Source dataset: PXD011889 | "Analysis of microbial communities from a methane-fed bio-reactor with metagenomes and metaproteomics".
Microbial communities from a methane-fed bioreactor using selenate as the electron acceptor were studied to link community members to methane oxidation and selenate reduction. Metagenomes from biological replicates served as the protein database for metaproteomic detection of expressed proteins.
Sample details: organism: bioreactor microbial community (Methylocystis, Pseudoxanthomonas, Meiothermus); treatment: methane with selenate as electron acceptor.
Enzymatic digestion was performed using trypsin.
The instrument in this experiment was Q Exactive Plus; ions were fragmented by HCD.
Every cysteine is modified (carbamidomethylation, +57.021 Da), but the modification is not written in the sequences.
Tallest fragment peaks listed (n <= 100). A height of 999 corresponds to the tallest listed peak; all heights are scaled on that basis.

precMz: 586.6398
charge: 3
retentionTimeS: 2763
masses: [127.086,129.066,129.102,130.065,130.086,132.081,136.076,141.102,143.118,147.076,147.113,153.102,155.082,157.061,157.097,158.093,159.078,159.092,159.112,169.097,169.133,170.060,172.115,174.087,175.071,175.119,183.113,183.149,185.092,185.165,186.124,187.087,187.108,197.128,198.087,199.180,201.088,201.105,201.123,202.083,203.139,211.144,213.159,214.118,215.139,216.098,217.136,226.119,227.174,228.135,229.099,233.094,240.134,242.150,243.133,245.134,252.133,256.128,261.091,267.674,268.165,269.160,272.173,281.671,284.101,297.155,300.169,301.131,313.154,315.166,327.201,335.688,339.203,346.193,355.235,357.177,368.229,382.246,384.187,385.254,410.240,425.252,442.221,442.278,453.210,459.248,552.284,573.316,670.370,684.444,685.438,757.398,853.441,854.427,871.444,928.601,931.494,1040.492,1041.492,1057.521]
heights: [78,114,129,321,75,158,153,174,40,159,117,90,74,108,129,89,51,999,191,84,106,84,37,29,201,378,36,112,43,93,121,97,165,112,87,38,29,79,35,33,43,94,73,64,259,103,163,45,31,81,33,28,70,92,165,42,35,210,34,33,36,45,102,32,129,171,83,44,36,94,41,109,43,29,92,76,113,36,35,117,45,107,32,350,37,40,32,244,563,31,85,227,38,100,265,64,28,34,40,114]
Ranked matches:
- SSVGASVLWNSPMGPIR | 0.99
Modifications: none | Precursor error: +2.6 ppm
Peak labels:
ion	m/z
imm(W)	159.092
y6	670.370
y1	175.119
y4	442.278
y8	871.444
y5	573.316
y7	757.398
b3-H2O	256.128
b2	175.071
internal-SV-CO	159.112
internal-SV	187.108
a2	147.076
internal-VG-CO	129.102
internal-VG	157.097
y3	385.254
y9	1057.521
internal-GA	129.066
y3-NH3	368.229
internal-PI-CO	183.149
y6++	335.688
b2-H2O	157.061
y4-NH3	425.252
internal-GAS	216.098
internal-LW-CO	272.173
y8-NH3	854.427
internal-PI	211.144
internal-SVGA	315.166
internal-VL-CO	185.165
y1-NH3	158.093
internal-GAS-H2O	198.087
internal-SV-H2O	169.097
internal-LW	300.169
internal-VGA	228.135
internal-PM-CO	201.105
internal-GP-CO	127.086
internal-GP	155.082
internal-VL	213.159
internal-AS	159.078
internal-WN	301.131
internal-SP	185.092
y9-NH3 isotope	1041.492
y8-H2O	853.441
b4-H2O	313.154
internal-GPI	268.165
b5-H2O	384.187
y9-NH3	1040.492
internal-PM	229.099
internal-NS	202.083
internal-NS-CO	174.087